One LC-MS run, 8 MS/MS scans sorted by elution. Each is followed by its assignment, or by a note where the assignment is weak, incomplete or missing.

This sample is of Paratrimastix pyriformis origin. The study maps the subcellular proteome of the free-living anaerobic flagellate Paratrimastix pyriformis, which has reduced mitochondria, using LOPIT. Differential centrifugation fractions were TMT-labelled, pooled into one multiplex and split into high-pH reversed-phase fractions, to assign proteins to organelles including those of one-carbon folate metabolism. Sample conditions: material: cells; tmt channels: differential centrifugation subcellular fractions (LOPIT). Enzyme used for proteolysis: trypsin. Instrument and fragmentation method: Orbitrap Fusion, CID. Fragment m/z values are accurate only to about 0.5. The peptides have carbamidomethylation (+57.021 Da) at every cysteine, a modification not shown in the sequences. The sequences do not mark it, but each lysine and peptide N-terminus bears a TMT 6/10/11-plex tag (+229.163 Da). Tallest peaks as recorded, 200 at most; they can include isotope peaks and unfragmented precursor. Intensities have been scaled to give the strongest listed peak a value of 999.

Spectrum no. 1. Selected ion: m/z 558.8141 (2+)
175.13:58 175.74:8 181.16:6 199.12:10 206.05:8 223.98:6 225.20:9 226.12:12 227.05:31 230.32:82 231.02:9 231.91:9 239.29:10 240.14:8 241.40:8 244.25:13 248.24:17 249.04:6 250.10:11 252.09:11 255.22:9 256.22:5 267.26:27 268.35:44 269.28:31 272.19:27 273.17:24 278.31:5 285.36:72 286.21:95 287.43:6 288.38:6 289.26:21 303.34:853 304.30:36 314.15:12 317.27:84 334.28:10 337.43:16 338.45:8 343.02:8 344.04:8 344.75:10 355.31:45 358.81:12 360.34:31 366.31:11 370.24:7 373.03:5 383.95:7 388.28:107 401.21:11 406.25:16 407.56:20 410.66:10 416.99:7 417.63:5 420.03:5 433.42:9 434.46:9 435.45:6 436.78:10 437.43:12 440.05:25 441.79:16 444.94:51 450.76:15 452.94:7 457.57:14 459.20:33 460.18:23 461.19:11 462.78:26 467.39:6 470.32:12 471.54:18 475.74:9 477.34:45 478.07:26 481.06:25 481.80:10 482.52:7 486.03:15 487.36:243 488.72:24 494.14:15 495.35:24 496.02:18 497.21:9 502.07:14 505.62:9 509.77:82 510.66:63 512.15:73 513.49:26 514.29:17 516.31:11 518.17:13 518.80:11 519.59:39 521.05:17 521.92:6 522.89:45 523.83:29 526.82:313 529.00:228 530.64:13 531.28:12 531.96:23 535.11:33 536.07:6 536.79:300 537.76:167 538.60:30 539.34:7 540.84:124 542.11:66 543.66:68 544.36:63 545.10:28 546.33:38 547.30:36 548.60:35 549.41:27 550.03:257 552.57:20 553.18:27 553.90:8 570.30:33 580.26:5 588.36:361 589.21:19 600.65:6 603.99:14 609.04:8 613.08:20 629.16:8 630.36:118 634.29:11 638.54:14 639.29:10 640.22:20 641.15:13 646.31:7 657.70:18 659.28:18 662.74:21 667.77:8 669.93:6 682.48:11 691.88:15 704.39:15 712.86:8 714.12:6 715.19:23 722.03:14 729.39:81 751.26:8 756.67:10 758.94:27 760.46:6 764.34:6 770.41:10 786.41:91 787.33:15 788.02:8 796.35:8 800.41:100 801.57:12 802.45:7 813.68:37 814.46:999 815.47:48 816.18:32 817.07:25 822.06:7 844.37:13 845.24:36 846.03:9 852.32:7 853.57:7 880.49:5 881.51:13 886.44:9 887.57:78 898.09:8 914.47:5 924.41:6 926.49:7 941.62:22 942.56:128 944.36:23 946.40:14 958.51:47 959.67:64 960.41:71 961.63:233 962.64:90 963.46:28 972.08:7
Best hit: SAVTPEQR
Confidence in the match: 85%
Competing matches: none
Modified residues: only the fixed ones
Calculated mass: 1115.6138 Da
Measured neutral mass: 1115.614 Da
Residues whose order the peaks leave open: P5-E6
Matched peaks: 175.13: y1 | 286.21: y2-NH3 | 289.26: a1 | 303.34: y2 | 317.27: b1 | 360.34: a2 | 388.28: b2 | 487.36: b3 | 550.03: p-H2O^2 | 570.30: b4-H2O | 588.36: b4 | 589.21: b4 isotope | 630.36: y5 | 729.39: y6 | 800.41: y7 | 801.57: y7 isotope | 814.46: b6 | 815.47: b6 isotope | 942.56: b7

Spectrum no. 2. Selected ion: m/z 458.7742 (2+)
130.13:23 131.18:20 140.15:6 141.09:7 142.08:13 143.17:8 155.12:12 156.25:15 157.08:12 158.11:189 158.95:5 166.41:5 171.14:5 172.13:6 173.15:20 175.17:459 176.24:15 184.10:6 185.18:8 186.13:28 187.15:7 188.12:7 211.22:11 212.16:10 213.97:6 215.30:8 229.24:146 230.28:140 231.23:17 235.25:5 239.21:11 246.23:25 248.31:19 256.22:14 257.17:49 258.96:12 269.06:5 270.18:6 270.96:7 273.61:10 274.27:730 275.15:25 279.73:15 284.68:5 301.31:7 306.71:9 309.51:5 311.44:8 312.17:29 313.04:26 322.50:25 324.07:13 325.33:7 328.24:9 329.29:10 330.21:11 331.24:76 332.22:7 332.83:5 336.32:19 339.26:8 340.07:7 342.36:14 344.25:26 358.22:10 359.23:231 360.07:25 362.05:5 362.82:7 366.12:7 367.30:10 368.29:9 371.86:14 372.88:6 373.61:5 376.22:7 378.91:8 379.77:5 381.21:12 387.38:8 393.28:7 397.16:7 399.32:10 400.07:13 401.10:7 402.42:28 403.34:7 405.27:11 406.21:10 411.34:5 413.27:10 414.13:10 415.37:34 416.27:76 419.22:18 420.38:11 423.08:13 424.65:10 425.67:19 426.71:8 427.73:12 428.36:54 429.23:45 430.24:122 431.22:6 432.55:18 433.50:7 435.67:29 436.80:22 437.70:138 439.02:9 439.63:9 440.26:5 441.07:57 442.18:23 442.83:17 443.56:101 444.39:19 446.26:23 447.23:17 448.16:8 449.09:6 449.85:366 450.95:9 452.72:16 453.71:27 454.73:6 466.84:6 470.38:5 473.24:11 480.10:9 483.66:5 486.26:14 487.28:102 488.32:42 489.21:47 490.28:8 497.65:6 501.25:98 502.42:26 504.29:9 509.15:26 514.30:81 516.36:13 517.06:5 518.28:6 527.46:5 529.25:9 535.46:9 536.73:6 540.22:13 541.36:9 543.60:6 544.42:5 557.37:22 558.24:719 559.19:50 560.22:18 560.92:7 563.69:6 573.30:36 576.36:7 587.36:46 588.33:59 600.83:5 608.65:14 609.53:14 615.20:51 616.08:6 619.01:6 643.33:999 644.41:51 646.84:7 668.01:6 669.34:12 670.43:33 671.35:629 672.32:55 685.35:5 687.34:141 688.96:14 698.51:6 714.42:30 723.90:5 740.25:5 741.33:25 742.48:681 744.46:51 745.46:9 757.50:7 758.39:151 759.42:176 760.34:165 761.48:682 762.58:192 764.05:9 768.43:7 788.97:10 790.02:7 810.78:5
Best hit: GEAALAR
Confidence in the match: 40%
Competing matches: EAAGIAR, probability 20%
The evidence is split between these peptides.
Measured neutral mass: 915.534 Da
Matched peaks (top candidate): 158.11: y1-NH3 | 175.17: y1 | 246.23: y2 | 359.23: y3 | 360.07: y3 isotope | 416.27: b2 | 430.24: y4 | 431.22: y4 isotope | 449.85: p-H2O^2 | 487.28: b3 | 488.32: b3 isotope | 501.25: y5 | 502.42: y5 isotope | 558.24: b4 | 559.19: b4 isotope | 671.35: b5 | 672.32: b5 isotope | 714.42: a6 | 742.48: b6

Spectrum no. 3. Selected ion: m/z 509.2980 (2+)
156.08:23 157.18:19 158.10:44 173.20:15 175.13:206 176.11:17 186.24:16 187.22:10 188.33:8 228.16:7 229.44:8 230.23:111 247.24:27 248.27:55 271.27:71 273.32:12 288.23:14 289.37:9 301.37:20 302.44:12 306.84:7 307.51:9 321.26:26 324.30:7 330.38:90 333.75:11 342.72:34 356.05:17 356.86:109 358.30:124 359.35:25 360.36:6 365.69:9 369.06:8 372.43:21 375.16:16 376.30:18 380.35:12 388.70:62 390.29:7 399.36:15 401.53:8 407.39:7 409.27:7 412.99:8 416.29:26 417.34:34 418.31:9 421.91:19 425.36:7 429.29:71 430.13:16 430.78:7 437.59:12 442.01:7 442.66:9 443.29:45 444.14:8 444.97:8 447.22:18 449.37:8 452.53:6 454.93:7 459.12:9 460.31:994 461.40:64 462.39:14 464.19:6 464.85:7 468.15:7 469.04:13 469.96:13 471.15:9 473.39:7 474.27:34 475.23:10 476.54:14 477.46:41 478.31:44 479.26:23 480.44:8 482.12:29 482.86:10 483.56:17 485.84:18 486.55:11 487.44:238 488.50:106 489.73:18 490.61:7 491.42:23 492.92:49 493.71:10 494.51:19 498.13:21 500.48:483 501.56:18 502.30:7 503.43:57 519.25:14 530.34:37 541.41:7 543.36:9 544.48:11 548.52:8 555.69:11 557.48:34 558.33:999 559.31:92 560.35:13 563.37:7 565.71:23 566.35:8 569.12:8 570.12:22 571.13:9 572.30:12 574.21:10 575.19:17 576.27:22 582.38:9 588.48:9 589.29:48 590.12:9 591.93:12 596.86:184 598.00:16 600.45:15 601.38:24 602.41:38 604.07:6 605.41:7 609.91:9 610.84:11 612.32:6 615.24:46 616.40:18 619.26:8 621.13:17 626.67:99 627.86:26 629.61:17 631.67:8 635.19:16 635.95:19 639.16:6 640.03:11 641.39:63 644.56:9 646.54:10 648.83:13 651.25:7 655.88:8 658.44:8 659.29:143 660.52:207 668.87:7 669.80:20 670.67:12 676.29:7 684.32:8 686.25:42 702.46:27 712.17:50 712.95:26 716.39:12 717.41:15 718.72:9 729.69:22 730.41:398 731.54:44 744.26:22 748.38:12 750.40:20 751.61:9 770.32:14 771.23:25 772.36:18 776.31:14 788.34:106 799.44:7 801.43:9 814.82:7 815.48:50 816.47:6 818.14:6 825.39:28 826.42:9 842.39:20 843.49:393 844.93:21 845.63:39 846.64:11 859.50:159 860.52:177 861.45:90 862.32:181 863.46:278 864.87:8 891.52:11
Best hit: QAETALR
Confidence in the match: 85%
Competing matches: none
Modified residues: only the fixed ones
Calculated mass: 1016.5817 Da
Measured neutral mass: 1016.581 Da
Residues whose order the peaks leave open: none
Matched peaks: 158.10: y1-NH3 | 175.13: y1 | 271.27: y2-NH3 | 358.30: b1 | 429.29: b2 | 430.13: b2 isotope | 443.29: y4-NH3 | 444.14: y4-NH3 isotope | 460.31: y4 | 461.40: y4 isotope | 500.48: p-H2O^2 | 530.34: a3 | 558.33: b3 | 559.31: b3 isotope | 589.29: y5 | 590.12: y5 isotope | 641.39: b4-H2O | 659.29: b4 | 660.52: y6 | 702.46: a5 | 730.41: b5 | 731.54: b5 isotope | 815.48: a6 | 825.39: b6-H2O | 826.42: b6-H2O isotope | 843.49: b6

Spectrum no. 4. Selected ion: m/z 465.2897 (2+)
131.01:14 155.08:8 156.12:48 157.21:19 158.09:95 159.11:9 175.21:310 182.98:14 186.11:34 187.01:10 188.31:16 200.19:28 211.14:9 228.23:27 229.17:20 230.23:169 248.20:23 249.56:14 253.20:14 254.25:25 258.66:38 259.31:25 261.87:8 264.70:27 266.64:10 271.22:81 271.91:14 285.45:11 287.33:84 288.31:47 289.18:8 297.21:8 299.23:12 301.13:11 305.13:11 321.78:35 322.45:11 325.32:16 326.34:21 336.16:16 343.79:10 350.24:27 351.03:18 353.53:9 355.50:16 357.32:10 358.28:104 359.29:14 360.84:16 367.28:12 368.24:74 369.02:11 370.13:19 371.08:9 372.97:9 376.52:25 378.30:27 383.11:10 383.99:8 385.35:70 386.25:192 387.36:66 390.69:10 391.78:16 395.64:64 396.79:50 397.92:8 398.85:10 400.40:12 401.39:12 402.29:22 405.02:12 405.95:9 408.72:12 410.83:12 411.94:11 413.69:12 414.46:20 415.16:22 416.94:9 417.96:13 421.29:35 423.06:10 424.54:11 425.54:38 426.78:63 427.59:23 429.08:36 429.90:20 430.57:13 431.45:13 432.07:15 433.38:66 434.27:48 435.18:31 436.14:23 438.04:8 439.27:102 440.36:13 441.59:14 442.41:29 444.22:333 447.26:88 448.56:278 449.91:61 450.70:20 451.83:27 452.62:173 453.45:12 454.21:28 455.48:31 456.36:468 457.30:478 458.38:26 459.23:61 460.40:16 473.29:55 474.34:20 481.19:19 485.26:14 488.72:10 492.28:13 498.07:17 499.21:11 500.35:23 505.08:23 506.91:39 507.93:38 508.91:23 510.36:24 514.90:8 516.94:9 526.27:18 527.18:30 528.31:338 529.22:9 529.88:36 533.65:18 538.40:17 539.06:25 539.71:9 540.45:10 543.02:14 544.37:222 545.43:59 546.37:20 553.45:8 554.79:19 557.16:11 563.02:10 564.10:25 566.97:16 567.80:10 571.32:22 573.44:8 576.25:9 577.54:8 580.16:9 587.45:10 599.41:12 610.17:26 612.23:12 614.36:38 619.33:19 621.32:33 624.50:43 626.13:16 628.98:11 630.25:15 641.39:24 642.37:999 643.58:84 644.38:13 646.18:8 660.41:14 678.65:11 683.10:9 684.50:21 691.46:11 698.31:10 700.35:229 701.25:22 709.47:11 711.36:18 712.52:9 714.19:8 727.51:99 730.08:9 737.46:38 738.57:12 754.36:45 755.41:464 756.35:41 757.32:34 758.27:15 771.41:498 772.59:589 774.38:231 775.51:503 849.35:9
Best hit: GVAANLR
Confidence in the match: 95%
Competing matches: none
Modified residues: only the fixed ones
Calculated mass: 928.5657 Da
Measured neutral mass: 928.565 Da
Residues whose order the peaks leave open: none
Matched peaks: 158.09: y1-NH3 | 175.21: y1 | 271.22: y2-NH3 | 287.33: b1 | 358.28: a2 | 368.24: b2-H2O | 386.25: b2 | 387.36: b2 isotope | 402.29: y3 | 439.27: b3-H2O | 440.36: b3-H2O isotope | 456.36: p-H2O^2 | 457.30: b3 | 458.38: b3 isotope | 473.29: y4 | 474.34: y4 isotope | 510.36: b4-H2O | 528.31: b4 | 529.22: b4 isotope | 544.37: y5 | 545.43: y5 isotope | 642.37: b5 | 727.51: a6 | 737.46: b6-H2O | 738.57: b6-H2O isotope | 755.41: b6 | 756.35: b6 isotope

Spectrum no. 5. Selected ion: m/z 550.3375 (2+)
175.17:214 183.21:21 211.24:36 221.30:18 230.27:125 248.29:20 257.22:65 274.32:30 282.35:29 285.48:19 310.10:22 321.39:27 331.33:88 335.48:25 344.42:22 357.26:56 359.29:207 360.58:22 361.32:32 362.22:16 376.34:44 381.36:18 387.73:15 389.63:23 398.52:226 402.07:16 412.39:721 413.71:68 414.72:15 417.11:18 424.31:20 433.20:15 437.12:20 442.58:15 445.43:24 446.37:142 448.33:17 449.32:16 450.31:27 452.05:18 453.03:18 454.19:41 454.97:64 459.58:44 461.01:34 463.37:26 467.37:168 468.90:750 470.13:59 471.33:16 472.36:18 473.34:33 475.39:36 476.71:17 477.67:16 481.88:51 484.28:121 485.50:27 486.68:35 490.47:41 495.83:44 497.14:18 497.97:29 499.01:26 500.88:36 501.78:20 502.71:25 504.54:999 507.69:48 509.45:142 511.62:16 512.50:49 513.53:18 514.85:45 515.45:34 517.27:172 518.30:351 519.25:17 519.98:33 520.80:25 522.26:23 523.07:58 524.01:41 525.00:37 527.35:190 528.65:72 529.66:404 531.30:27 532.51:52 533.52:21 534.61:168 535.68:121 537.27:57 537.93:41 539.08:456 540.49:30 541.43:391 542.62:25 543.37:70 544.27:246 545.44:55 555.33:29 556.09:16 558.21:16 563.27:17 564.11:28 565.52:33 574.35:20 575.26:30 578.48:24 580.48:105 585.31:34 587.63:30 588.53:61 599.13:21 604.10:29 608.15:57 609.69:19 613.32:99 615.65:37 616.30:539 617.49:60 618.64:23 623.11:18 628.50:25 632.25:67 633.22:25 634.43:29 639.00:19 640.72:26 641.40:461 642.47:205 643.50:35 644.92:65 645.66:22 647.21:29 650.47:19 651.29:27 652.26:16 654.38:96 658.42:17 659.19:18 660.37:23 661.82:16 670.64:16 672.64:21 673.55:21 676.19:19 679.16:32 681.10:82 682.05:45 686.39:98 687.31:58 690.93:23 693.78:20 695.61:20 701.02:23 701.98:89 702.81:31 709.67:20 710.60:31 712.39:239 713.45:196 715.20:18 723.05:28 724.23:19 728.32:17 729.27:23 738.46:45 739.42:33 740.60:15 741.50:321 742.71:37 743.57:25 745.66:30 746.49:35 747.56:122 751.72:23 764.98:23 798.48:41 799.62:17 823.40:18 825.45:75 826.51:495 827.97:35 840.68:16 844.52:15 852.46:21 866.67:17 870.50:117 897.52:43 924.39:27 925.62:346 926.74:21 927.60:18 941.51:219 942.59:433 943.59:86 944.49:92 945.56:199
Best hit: ESVAPLVR
Confidence in the match: 85%
Competing matches: none
Modified residues: only the fixed ones
Calculated mass: 1098.6600 Da
Measured neutral mass: 1098.660 Da
Residues whose order the peaks leave open: V3-A4
Matched peaks: 175.17: y1 | 274.32: y2 | 331.33: a1 | 359.29: b1 | 446.37: b2 | 467.37: y4-NH3 | 484.28: y4 | 517.27: a3 | 527.35: b3-H2O | 541.43: p-H2O^2 | 616.30: b4 | 617.49: b4 isotope | 654.38: y6 | 713.45: b5 | 741.50: y7 | 826.51: b6 | 925.62: b7 | 926.74: b7 isotope

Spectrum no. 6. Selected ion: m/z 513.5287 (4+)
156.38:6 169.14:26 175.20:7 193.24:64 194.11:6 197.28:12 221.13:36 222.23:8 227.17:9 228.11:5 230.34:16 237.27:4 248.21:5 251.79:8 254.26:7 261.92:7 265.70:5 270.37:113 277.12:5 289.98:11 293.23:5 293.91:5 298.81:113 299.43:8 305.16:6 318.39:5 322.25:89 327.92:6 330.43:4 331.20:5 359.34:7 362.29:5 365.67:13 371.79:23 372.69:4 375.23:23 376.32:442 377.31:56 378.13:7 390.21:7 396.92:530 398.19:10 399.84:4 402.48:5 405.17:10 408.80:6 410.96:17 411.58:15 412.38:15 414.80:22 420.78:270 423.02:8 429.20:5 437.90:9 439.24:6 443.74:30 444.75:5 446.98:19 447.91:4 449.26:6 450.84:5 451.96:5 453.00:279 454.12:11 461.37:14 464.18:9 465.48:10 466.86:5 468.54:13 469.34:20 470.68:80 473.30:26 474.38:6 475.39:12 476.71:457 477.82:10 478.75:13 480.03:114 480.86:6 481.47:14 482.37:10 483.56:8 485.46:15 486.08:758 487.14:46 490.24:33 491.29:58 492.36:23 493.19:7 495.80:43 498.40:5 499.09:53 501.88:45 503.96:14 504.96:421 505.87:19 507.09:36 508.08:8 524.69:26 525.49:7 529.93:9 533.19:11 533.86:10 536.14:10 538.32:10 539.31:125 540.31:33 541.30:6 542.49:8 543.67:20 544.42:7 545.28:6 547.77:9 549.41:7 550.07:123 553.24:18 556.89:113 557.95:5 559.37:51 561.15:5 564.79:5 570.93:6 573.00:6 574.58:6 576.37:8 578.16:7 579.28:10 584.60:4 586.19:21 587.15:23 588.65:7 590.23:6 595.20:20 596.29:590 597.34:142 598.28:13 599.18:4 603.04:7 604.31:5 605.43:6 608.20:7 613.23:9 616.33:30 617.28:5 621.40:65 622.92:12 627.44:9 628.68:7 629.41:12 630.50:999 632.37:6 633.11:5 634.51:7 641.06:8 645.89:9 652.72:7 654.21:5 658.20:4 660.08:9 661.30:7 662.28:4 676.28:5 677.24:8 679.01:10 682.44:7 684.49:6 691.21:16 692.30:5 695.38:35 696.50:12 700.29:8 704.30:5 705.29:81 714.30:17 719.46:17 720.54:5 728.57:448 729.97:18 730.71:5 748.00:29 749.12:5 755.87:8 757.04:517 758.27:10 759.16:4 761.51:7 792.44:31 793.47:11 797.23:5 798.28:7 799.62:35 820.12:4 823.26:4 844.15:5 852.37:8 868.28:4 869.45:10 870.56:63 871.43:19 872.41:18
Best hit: YHTVNHMFPVGYK
Confidence in the match: 95%
Competing matches: none
Modified residues: only the fixed ones
Calculated mass: 2050.0864 Da
Measured neutral mass: 2050.086 Da
Residues whose order the peaks leave open: Y1-H6
Matched peaks: 270.37: y2^2 | 298.81: y3^2 | 376.32: y1 | 377.31: y1 isotope | 396.92: y5^2 | 420.78: b8^3 | 453.00: b9^3 | 470.68: y6^2 | 486.08: b10^3 | 491.29: b6^2 | 504.96: b11^3 | 539.31: y2 | 540.31: y2 isotope | 556.89: b7^2 | 596.29: y3 | 597.34: y3 isotope | 630.50: b8^2 | 695.38: y4 | 696.50: y4 isotope | 728.57: b10^2 | 757.04: b11^2 | 792.44: y5 | 793.47: y5 isotope

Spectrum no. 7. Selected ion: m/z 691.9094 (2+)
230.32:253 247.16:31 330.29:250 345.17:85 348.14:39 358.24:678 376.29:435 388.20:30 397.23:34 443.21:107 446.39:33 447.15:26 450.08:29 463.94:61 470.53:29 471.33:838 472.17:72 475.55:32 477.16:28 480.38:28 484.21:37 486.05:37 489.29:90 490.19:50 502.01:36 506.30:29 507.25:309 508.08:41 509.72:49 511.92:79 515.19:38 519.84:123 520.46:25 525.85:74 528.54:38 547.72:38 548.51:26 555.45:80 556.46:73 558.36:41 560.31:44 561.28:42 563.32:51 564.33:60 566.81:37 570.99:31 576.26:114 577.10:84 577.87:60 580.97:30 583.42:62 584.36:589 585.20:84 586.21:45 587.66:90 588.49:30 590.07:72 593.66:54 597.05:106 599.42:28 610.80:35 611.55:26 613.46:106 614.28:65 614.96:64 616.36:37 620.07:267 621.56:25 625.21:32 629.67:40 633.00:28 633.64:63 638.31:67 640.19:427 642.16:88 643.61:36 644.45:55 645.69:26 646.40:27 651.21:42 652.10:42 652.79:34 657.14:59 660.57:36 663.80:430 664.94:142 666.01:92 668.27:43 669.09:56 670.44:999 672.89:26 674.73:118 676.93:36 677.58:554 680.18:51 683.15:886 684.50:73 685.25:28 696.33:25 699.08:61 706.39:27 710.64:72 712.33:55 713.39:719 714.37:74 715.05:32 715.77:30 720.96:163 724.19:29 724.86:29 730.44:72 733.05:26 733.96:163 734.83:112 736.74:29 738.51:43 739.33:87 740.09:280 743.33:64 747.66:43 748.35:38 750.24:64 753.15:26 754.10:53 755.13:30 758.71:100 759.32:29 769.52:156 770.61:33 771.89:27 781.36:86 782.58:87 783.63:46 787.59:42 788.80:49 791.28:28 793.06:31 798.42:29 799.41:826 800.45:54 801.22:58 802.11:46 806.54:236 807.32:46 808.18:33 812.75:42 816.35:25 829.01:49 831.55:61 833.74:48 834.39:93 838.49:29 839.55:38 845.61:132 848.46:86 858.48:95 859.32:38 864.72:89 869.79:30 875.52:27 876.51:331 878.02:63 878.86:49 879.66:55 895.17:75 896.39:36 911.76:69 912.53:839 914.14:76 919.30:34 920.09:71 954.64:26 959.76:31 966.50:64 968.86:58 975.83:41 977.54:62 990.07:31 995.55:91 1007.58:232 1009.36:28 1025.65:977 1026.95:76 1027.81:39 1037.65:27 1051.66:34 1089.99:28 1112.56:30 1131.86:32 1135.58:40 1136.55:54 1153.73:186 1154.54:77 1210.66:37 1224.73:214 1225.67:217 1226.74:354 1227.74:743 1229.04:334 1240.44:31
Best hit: QLLEYMK
Confidence in the match: 95%
Competing matches: none
Modified residues: only the fixed ones
Calculated mass: 1381.8045 Da
Measured neutral mass: 1381.804 Da
Residues whose order the peaks leave open: none
Matched peaks: 330.29: a1 | 358.24: b1 | 376.29: y1 | 443.21: a2 | 471.33: b2 | 472.17: b2 isotope | 489.29: y2-H2O | 507.25: y2 | 508.08: y2 isotope | 584.36: b3 | 585.20: b3 isotope | 670.44: y3 | 683.15: p-H2O^2 | 713.39: b4 | 714.37: b4 isotope | 799.41: y4 | 800.45: y4 isotope | 858.48: b5-H2O | 859.32: b5-H2O isotope | 876.51: b5 | 912.53: y5 | 1007.58: b6 | 1025.65: y6

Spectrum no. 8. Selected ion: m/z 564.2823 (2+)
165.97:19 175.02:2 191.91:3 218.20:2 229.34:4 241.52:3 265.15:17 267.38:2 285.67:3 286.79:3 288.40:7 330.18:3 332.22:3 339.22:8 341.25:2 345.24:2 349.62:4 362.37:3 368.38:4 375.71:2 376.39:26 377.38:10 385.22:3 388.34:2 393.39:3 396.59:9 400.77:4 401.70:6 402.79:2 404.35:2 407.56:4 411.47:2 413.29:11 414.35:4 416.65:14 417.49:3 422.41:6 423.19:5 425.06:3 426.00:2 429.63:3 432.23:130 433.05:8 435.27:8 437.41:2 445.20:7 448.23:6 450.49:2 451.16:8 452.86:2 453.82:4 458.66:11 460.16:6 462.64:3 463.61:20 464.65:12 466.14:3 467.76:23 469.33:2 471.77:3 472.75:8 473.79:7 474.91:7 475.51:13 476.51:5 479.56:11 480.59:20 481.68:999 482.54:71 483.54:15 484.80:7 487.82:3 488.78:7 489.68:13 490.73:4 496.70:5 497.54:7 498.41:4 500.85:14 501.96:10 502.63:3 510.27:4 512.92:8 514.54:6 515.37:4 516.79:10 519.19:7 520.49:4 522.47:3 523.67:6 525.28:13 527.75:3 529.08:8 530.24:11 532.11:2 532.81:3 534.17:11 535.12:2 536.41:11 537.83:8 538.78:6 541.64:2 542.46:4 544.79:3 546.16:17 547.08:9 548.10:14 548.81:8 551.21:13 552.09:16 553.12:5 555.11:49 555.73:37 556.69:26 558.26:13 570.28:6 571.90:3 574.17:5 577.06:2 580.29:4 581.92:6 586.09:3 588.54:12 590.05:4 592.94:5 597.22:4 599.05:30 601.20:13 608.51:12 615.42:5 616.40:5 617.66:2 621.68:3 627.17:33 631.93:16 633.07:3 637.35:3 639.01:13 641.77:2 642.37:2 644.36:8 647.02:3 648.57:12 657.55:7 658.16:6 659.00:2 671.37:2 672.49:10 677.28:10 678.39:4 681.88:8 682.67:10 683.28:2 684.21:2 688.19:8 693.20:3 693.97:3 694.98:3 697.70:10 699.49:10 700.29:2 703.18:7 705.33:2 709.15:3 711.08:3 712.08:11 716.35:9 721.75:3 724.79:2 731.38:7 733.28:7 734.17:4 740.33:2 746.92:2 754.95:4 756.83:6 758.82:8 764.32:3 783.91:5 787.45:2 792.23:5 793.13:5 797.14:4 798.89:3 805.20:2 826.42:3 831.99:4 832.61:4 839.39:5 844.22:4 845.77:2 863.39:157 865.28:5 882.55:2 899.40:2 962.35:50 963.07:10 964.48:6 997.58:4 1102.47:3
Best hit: no reliable match
Measured neutral mass: 1126.550 Da